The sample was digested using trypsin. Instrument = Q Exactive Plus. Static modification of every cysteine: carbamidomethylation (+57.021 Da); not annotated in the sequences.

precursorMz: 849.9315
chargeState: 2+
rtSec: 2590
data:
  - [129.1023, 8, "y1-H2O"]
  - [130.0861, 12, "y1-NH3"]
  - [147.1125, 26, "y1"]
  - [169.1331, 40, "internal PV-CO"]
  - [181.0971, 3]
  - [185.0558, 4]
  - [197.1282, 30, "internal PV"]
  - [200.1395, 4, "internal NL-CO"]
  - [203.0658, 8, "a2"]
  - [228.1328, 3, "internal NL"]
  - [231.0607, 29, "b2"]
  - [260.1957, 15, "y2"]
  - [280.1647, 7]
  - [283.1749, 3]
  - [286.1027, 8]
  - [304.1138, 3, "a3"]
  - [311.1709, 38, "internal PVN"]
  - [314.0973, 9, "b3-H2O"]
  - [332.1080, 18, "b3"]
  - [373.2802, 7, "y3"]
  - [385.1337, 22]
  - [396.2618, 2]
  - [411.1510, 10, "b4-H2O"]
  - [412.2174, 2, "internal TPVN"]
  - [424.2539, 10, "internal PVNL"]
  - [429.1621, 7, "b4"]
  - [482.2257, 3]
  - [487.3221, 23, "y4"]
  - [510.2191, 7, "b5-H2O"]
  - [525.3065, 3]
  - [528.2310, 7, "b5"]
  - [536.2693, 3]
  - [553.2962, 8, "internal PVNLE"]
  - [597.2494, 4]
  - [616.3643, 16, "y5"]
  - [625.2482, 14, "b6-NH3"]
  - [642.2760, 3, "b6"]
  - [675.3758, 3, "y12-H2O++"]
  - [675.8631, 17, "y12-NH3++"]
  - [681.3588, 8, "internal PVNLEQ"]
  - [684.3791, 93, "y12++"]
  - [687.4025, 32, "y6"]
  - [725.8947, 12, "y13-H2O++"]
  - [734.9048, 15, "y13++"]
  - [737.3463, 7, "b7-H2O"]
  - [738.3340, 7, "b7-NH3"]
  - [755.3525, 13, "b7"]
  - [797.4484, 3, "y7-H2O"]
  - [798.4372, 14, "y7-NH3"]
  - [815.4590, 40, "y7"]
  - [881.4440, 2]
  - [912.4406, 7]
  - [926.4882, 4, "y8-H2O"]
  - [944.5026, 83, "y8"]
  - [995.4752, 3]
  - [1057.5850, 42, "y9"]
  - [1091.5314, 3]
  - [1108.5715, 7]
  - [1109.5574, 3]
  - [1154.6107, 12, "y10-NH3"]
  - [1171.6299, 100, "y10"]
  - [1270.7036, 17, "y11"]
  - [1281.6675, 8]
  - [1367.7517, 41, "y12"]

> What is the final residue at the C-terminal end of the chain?
That is lysine (K).

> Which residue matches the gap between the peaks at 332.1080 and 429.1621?
The gap equals 97.0541 and corresponds to proline (P), which has a residue mass of 97.0528.

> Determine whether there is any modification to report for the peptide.
None to report.

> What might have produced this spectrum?
DDTPVNLEQAENLIK (prob. 99%)

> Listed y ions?
y1, y2, y3, y4, y5, y6, y7, y8, y9, y10, y11, y12 and y13.